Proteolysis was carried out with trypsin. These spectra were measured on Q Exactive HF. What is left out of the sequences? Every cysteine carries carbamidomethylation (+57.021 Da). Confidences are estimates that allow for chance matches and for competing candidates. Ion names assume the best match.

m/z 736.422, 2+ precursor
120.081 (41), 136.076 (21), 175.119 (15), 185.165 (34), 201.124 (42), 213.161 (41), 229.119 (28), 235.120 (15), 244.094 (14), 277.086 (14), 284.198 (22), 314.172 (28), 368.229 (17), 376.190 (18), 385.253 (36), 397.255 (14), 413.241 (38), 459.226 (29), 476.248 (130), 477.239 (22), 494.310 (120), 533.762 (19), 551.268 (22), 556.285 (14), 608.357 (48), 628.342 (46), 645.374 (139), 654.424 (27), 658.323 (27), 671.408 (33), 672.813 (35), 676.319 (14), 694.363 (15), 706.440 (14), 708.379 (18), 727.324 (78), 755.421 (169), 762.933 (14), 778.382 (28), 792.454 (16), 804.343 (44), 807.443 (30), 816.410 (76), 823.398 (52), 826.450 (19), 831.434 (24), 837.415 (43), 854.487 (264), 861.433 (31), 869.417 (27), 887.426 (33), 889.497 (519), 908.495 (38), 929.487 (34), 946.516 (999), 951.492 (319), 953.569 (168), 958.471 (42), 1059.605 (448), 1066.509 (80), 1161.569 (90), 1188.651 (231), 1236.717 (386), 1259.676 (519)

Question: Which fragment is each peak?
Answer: 175.119 y1, 385.253 y3, 645.374 y5, 889.497 y7, 946.516 y8, 1059.605 y9, 1188.651 y10, 1259.676 y11, 213.161 b2, 284.198 b3, 413.241 b4, 368.229 y3-17, 628.342 y5-17, 929.487 y8-17, 185.165 a2, 314.172 internal LAE, 120.081 imm. F, 136.076 imm. Y

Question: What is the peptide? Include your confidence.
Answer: VLAELGPFPYPIR
Match confidence: confident
Next best: nothing close
Looks chimeric with: DLFAM(+15.99)ESYPSVVVFNPHLK/3 at m/z 737.04, with 229.119 b2, 376.190 b3, 397.255 y3, 494.310 y4, 608.357 y5, 755.421 y6, 854.487 y7, 1236.717 y11